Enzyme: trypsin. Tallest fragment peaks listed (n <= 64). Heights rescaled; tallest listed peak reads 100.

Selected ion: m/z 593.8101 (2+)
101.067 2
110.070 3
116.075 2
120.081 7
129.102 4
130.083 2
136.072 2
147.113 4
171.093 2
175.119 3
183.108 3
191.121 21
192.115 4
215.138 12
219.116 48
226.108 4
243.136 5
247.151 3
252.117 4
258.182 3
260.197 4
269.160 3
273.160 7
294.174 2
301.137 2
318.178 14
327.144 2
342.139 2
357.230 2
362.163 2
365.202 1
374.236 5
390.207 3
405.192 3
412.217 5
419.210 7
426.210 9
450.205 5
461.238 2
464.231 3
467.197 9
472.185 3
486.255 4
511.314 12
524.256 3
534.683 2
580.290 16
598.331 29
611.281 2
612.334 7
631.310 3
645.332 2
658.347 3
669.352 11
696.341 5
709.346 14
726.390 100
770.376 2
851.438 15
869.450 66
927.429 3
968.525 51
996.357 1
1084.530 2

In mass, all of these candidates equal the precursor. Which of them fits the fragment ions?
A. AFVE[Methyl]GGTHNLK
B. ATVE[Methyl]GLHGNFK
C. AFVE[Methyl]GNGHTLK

AFVE[Methyl]GGTHNLK (A). The b and y ions that match come to 11 for A, 2 for B and 9 for C.

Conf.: 90%
Assigned peaks:
147.113	y1
260.197	y2
374.236	y3
612.334	y5
726.390	y7
869.450	y8
968.525	y9
219.116	b2
318.178	b3
461.238	b4
927.429	b9
129.102	y1-H2O
851.438	y8-H2O
191.121	a2
215.138	internal VE[Methyl]-CO
243.136	internal VE[Methyl]
110.070	H immonium
120.081	F immonium